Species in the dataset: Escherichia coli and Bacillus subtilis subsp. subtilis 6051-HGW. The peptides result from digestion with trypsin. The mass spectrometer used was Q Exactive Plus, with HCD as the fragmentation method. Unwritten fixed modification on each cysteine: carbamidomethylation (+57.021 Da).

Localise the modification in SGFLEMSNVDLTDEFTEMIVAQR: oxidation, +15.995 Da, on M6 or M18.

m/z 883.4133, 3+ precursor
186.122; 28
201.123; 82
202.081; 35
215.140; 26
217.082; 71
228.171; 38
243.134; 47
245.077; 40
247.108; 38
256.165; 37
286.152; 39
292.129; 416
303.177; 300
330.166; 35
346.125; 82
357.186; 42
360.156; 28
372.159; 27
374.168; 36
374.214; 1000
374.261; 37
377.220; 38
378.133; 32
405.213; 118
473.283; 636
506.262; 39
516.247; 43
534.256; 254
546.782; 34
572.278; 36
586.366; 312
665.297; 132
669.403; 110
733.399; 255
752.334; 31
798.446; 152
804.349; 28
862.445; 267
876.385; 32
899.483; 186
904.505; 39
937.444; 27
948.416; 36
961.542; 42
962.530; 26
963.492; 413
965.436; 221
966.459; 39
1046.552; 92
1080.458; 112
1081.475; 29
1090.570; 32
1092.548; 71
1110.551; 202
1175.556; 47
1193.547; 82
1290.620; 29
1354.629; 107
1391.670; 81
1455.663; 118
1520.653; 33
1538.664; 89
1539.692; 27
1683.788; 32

M18 is the modified position, so the peptide reads SGFLEMSNVDLTDEFTEM[+15.9949]IVAQR. The fragment evidence, y6 at 733.399, y7 at 862.445 and y8 at 963.492, agrees with M18 but not with M6.

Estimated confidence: very strong, 99%
Peak labels: internal-SN 202.081 | internal-LT 215.140 | internal-TD 217.082 | internal-LE 243.134 | internal-DE 245.077 | y2-NH3 286.152 | b3 292.129 | y2 303.177 | internal-DLT 330.166 | internal-TDE 346.125 | y3-NH3 357.186 | y3 374.214 | a4 377.220 | internal-TEM[+15.9949] 378.133 | b4 405.213 | y4 473.283 | a5 506.262 | b5-H2O 516.247 | b5 534.256 | y9-H2O^2+ 546.782 | y5 586.366 | b6 665.297 | y6-CH4SO 669.403 | y6 733.399 | b7 752.334 | y7-CH4SO 798.446 | y7 862.445 | a9 937.444 | b9-NH3 948.416 | y8 963.492 | b9 965.436 | b10 1080.458 | y9-H2O 1092.548 | y9 1110.551 | b11 1193.547 | y11 1354.629 | y12-CH4SO 1391.670 | y12 1455.663 | b14-H2O 1520.653 | b14 1538.664 | y14 1683.788